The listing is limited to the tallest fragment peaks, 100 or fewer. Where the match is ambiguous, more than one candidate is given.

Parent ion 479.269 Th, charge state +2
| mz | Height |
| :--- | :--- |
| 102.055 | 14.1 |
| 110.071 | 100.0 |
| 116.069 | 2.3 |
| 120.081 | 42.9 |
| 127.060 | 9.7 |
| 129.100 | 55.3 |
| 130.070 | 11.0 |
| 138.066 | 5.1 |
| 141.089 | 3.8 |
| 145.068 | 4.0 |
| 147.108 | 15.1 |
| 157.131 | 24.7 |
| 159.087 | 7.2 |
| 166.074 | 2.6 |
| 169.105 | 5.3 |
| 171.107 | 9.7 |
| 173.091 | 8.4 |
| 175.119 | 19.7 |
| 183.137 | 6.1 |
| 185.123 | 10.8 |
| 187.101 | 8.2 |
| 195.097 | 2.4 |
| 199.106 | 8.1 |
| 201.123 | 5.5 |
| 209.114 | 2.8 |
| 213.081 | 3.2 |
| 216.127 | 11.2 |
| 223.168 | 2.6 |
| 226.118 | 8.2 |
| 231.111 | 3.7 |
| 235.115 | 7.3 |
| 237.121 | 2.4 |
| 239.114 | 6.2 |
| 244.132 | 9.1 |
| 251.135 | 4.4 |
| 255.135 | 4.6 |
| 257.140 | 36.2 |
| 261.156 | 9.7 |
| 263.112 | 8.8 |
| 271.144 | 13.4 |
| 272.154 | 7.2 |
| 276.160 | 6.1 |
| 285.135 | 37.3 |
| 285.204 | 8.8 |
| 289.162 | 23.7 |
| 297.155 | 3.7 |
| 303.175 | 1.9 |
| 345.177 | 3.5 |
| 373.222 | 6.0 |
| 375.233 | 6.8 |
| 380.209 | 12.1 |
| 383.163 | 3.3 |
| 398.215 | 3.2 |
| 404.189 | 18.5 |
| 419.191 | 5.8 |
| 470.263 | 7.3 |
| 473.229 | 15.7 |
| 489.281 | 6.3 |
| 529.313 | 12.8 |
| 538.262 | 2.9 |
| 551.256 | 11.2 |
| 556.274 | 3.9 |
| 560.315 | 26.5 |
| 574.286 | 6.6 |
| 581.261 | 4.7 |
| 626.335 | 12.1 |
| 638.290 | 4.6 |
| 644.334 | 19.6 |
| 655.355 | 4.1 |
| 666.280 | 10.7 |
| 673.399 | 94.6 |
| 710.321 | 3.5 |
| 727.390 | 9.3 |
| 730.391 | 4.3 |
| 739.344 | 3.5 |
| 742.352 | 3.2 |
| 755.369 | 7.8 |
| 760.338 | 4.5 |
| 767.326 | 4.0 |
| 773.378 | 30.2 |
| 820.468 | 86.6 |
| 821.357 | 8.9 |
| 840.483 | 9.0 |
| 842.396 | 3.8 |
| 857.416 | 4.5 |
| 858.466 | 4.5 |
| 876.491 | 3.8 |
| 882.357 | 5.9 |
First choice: HFLSAVQR - 95%
Formula: C43H68N14O11; Neutral mass: 956.523 Da
Ion assignments:
110.071 → immonium H
120.081 → immonium F
175.119 → y1
201.123 → internal LS
257.140 → a2
285.135 → b2
303.175 → y2
380.209 → b3-H2O
398.215 → b3
470.263 → parent-H2O^2
560.315 → y5
655.355 → b6
673.399 → y6
820.468 → y7

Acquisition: Peptides were produced with trypsin as the protease.